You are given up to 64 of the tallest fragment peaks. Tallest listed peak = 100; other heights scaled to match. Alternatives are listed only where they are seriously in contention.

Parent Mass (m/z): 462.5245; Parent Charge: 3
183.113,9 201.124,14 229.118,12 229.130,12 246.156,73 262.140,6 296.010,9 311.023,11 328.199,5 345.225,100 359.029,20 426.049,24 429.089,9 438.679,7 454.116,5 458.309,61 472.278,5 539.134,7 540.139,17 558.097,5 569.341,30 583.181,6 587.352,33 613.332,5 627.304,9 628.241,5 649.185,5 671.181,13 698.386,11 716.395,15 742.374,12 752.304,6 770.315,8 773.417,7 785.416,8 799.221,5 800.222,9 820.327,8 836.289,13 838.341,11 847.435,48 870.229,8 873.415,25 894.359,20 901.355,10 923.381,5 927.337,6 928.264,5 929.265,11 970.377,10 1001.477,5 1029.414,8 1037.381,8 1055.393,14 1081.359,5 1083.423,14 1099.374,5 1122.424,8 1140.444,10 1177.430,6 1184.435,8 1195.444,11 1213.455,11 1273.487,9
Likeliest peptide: LDEQMEELVAR plus an iron(III) ion in place of three protons (+52.911 Da), site not determined, strong, 90%
Source protein: Acetyl-CoA carboxylase (ACC1, Q00955)
Residues: 858-868
Measured neutral mass: 1384.552 Da
Labelled peaks: 201.124 a2, 229.118 b2, 229.130 y2-NH3, 246.156 y2, 328.199 y3-NH3, 345.225 y3, 426.049 internal DE(+52.91)Q, 458.309 y4, 539.134 b4, 569.341 y5-H2O, 587.352 y5, 698.386 y6-H2O, 716.395 y6, 799.221 b6, 847.435 y7, 928.264 b7

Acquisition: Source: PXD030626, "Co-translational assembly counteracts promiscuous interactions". The biological source of the sample is Saccharomyces cerevisiae. Sample conditions: material: affinity pull-down eluate. Digestion protease: trypsin. Source instrument: Orbitrap Fusion Lumos. Where isotope peaks gave a fragment's charge, it was converted to its singly charged m/z.